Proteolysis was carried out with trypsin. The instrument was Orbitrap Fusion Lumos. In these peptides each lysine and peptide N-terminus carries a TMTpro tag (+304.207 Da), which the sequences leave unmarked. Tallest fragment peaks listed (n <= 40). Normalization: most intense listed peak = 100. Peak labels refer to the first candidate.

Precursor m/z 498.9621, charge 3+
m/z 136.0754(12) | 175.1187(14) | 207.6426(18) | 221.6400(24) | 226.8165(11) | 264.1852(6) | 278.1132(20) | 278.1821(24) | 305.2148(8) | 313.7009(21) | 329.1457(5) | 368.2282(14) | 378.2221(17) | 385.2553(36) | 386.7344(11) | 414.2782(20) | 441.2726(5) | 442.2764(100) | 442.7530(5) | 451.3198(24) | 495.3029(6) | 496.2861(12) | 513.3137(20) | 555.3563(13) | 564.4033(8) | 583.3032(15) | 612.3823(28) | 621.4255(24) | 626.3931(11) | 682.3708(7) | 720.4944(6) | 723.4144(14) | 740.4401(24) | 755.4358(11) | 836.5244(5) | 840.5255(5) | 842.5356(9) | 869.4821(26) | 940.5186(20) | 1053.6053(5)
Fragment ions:
y1: 175.12
y3: 385.26
y4: 513.31
y5: 612.38
y6: 740.44
y7: 869.48
y8: 940.52
y9: 1053.61
b1: 442.28
b1++: 221.64
b2: 555.36
b2++: 278.18
b3: 626.39
b3++: 313.70
b4: 755.44
b4++: 378.22
y3-NH3: 368.23
y4-H2O: 495.30
y4-NH3: 496.29
y6-NH3: 723.41
a1: 414.28
internal AEQ: 329.15
whole tag: 305.21
Sequence: HLAEQVQPLR
Conf.: high
Competing matches: none
Modifications: only the fixed ones
Error: +0.4 ppm
Bond coverage: 8 of 9
Measured neutral mass: 1493.864 Da